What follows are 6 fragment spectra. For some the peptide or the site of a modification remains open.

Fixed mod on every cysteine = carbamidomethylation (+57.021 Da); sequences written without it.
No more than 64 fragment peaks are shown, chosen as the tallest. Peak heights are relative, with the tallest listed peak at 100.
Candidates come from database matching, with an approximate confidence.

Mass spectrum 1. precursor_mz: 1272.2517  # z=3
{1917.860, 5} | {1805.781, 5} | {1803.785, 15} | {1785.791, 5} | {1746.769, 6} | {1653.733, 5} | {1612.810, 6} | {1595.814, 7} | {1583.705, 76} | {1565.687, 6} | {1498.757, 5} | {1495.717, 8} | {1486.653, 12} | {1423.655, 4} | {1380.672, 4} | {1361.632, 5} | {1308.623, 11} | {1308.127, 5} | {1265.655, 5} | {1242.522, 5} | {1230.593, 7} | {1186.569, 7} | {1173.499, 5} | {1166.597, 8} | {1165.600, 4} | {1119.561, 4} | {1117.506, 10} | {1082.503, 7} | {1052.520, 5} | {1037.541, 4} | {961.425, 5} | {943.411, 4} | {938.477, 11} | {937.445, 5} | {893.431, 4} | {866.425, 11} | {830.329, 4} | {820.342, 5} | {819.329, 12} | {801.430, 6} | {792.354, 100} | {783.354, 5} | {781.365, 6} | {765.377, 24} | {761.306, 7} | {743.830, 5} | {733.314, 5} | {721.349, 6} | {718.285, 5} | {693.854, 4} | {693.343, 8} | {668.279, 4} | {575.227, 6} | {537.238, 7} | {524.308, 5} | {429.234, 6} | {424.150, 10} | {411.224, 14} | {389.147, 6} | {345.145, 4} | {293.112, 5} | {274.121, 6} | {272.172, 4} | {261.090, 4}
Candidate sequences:
1. LCDWWSLGVIMYEMLIGYPPFCSETPQETYK via the M+1 peak, very high
Explained intensity: 67%; Protein's organism: Homo sapiens; Precursor neutral mass: 3813.733 Da (M+1 peak)
What each peak is: 261.090 internal EM; 274.121 b2; 293.112 internal YE; 389.147 b3; 411.224 y3; 424.150 internal MYE; 537.238 internal IMYE; 575.227 b4; 718.285 internal PPFCSE; 733.314 a5; 743.830 y12^2+; 761.306 b5; 765.377 y6; 783.354 y13-18^2+; 792.354 y13^2+; 830.329 b6-18; 866.425 y7; 943.411 b7-18; 961.425 b7; 1082.503 y9; 1117.506 b9; 1230.593 b10; 1242.522 y10; 1361.632 b11; 1486.653 y12; 1565.687 y13-18; 1583.705 y13; 1653.733 b13; 1746.769 y14; 1785.791 y15-18; 1803.785 y15

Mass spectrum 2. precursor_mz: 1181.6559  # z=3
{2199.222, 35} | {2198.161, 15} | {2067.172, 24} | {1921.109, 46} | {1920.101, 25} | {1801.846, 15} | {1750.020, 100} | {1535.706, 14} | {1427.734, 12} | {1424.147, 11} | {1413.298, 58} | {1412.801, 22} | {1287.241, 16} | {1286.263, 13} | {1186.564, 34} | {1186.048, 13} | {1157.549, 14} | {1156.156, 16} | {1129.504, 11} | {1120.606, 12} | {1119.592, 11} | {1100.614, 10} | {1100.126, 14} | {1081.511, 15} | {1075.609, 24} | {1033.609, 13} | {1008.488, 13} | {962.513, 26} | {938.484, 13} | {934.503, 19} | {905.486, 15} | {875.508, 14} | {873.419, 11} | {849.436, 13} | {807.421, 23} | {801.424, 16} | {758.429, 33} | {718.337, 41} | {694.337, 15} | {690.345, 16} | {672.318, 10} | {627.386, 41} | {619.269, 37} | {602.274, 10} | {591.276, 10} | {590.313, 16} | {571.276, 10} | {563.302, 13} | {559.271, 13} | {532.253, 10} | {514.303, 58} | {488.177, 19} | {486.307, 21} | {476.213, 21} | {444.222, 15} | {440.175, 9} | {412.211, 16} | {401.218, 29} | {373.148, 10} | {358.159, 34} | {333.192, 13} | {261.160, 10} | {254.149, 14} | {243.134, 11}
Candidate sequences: unidentified
Precursor neutral mass: 3541.946 Da

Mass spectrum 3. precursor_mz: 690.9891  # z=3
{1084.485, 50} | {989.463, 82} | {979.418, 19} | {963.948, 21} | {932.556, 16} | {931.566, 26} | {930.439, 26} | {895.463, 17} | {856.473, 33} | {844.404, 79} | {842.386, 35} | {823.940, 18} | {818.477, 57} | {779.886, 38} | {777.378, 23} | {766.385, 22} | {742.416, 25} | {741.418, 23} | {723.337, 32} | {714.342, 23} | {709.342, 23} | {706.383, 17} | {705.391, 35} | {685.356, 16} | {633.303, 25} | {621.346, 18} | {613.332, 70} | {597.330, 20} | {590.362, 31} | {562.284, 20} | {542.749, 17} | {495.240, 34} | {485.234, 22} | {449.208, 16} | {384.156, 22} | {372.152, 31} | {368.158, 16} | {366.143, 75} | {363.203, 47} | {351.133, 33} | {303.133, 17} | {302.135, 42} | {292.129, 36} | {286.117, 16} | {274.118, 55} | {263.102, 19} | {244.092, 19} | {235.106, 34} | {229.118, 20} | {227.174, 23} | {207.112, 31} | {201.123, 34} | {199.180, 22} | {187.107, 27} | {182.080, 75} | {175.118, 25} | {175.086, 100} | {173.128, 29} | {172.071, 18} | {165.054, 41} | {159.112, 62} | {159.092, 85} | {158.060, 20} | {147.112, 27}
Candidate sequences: no peptide assigned
Precursor neutral mass: 2069.945 Da

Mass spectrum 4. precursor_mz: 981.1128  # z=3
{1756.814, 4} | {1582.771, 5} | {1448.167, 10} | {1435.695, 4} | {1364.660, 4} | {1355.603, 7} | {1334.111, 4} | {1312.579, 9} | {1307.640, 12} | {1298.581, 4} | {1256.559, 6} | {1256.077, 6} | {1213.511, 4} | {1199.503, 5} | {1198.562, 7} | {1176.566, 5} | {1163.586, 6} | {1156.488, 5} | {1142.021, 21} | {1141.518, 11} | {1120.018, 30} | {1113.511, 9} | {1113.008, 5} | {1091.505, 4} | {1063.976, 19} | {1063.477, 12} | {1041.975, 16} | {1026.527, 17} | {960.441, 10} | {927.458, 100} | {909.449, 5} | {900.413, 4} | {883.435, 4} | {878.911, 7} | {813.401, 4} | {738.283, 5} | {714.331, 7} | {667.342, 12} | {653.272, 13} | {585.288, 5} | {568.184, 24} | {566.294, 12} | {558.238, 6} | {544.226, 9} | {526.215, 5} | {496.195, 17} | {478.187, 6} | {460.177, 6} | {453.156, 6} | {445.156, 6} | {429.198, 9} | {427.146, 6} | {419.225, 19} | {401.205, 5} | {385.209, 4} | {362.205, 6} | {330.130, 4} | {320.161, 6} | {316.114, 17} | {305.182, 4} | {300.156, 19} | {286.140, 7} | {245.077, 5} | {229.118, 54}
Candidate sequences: no peptide assigned
Precursor neutral mass: 2940.317 Da

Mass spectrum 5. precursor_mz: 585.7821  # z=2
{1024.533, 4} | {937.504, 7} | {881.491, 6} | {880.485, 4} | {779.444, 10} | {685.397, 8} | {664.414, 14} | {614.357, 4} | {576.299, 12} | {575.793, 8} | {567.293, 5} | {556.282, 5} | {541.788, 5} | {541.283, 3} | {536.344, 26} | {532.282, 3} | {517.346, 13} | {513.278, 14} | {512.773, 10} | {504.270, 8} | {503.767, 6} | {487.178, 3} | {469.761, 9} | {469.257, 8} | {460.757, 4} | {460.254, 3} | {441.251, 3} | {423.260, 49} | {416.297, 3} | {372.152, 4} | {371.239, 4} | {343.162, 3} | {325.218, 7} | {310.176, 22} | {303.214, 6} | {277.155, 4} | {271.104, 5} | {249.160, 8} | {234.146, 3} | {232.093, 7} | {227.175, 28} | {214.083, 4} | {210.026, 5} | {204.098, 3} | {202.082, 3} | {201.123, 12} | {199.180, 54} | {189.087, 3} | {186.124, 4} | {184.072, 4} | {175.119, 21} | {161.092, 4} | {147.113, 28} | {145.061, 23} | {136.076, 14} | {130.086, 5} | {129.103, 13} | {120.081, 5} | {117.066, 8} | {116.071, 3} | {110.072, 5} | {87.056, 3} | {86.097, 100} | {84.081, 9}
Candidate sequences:
1. CETNELLYK via the M+1 peak, very high
Explained intensity: 40%; Precursor neutral mass: 1169.550 Da (M+1 peak)
What each peak is: 84.081 imm(K-17); 86.097 imm(L/I); 87.056 imm(N); 129.103 y1-18; 130.086 y1-17; 136.076 imm(Y); 147.113 y1; 310.176 y2; 423.260 y3; 536.344 y4; 880.485 y7; 881.491 y7 iso1

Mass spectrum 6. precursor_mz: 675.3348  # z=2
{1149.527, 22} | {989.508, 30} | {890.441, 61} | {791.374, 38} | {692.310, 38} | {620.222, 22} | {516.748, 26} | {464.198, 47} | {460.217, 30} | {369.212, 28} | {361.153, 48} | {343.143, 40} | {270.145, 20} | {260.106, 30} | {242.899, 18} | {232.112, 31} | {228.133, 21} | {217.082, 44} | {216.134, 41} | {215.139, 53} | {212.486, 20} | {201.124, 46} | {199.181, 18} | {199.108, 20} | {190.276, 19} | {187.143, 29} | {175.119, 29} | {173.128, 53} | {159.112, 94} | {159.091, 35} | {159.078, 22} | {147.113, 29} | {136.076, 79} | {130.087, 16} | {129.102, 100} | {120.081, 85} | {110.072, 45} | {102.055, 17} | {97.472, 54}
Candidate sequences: unknown
Precursor neutral mass: 1348.655 Da

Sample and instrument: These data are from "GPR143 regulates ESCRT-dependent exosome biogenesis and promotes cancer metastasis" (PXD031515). The specimen is from Homo sapiens. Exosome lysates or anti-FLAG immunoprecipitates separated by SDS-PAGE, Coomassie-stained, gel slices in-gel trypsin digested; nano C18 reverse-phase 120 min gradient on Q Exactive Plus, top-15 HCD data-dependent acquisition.